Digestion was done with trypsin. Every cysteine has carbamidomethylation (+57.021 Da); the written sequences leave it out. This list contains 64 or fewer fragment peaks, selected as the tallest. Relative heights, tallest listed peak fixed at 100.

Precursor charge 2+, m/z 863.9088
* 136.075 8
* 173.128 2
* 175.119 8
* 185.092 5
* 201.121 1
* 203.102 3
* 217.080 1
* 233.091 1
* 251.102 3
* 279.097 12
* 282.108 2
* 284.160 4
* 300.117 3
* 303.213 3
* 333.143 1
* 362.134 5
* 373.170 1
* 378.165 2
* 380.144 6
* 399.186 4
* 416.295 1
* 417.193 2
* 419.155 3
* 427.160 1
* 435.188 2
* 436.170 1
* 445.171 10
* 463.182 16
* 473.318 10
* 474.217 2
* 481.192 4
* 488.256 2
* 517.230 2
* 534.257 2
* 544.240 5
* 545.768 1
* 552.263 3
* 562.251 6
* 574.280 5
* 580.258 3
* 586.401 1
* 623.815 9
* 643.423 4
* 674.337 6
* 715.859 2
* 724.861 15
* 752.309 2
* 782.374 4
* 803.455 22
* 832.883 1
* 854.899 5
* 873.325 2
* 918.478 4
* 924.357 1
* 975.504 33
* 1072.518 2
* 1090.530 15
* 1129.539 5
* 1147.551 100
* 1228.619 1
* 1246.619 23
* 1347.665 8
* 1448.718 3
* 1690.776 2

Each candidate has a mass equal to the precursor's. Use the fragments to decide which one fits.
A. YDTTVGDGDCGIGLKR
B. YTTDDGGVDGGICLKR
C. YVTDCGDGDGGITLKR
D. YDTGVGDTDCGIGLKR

A
Count of matched b and y ions: 27 for A, 10 for B, 4 for C and 16 for D.

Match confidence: very strong
Fragment ions: y1 +R (175.119); y2 +K (303.213); y3 +L (416.295); y4 +G (473.318); y5 +I (586.401); y6 +G (643.423); y7 +C (803.455); y8 +D (918.478); y9 +G (975.504); y9^2+ (488.256); y10 +D (1090.530); y10^2+ (545.768); y11 +G (1147.551); y11^2+ (574.280); y12 +V (1246.619); y12^2+ (623.815); y13 +T (1347.665); y13^2+ (674.337); y14 +T (1448.718); y14^2+ (724.861); y15^2+ +D (782.374); b2 +YD (279.097); b3 +T (380.144); b4 +T (481.192); b5 +V (580.258); b7 +GD (752.309); b9 +GD (924.357); y10-18 (1072.518); y11-18 (1129.539); y12-18 (1228.619); y14-18^2+ (715.859); b3-18 (362.134); b4-18 (463.182); b5-18 (562.251); a2 (251.102); a5 (552.263); precursor-18^2+ (854.899); internal-TV-28 (173.128); internal-TT-18 (185.092); internal-TV (201.121); internal-TT (203.102); internal-DT (217.080); internal-TVGD (373.170); imm. Y (136.075)